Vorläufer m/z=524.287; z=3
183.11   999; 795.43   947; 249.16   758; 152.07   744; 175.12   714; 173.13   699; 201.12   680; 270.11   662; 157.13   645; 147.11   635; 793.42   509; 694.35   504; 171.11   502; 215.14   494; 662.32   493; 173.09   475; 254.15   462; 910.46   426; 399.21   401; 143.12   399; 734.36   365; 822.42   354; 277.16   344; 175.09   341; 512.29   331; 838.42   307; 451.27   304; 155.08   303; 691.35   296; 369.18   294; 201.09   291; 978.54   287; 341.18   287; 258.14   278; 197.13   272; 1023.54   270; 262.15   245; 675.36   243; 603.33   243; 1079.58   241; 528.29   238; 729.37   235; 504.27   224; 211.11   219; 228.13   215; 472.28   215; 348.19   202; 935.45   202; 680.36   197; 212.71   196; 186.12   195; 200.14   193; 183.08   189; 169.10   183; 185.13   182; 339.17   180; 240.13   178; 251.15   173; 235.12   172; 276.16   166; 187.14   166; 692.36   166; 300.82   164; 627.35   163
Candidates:
#1 VTAIYIDPATHLQ[Deamidated]K (firm, 98%)
Modified residues: deamidation on Q13; Chemical formula: C72H115N17O22; Calculated mass: 1569.8403 Da; Explained intensity: 28%; Backbone bonds with an ion: 7 of 13; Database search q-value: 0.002; Protein match: Fatty acid synthase (Fasn, P12785); Organism: Rattus norvegicus; Order not fixed by the main ion series: V1-T2, A3-Y5, P8-A9, T10-L12
Interpreted peaks:
- 147.11: y1
- 276.16: y2
- 627.35: y5
- 795.43: y7
- 910.46: y8
- 1023.54: y9
- 201.12: b2
- 258.14: y2-H2O
- 680.36: y6-H2O
- 341.18: y6-NH3^2+
- 183.11: b2-H2O
- 254.15: b3-H2O
- 173.13: a2
- 348.19: internal-AIY

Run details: The sample material stems from Rattus norvegicus. Sample details: strain: Sprague-Dawley; material: liver; treatment: none (standard diet alone); dose: 0 mg/kg body weight; medium: standard diet; time: 12 weeks. Enzymatic digestion was performed using trypsin. Instrument: Q Exactive, HCD.